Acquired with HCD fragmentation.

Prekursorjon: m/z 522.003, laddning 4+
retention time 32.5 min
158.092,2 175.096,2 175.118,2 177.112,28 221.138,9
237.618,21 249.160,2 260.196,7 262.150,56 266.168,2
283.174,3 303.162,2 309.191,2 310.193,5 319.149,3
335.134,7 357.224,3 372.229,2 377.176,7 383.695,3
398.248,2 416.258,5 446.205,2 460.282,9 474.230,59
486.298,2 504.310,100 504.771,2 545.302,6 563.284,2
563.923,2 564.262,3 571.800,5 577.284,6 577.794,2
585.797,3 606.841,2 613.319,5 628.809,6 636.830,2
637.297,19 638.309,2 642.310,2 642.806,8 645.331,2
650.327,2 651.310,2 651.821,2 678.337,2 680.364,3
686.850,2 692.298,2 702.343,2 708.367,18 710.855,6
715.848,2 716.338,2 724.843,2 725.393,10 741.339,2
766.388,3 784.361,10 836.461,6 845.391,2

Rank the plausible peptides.
1) RSLSTYKNGYMFYPDSR: very strong, 99%

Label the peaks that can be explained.
158.092 y1-NH3+, 175.118 y1+, 237.618 y4++, 262.150 y2+, 319.149 y5++, 335.134 NGY internal, 357.224 b3+, 377.176 y3+, 474.230 y4+, 545.302 b5+, 577.284 b10-NH3++, 585.797 b10++, 637.297 y5+, 642.310 b11-H2O++, 642.806 b11-NH3++, 651.310 b11++, 708.367 b6+, 715.848 b12-H2O++, 716.338 b12-NH3++, 724.843 b12++, 784.361 y6+, 836.461 b7+

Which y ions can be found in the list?
y1, y2, y3, y4, y5 and y6.